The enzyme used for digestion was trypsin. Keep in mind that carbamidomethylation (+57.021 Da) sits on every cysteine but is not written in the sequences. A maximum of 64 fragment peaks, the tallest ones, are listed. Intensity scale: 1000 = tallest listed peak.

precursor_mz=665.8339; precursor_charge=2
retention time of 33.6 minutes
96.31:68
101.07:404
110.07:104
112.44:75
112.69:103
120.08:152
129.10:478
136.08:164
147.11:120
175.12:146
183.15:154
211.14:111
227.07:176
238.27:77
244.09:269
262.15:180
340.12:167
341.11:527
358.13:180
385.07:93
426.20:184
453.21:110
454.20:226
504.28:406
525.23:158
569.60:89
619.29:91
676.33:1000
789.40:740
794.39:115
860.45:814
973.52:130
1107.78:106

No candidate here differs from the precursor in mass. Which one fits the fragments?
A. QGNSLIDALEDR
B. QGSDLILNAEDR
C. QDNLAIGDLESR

QDNLAIGDLESR, option C. Ion types: b and y; matched: 1 for A, 1 for B and 10 for C.

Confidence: 99%
Explained peaks: y1 (175.12); y2 (262.15); y4 (504.28); y5 (619.29); y6 (676.33); y7 (789.40); y8 (860.45); y9 (973.52); b2 (244.09); b3 (358.13); b2-NH3 (227.07); b3-H2O (340.12); b3-NH3 (341.11); b4-H2O (453.21); b4-NH3 (454.20); b5-NH3 (525.23); a1 (101.07)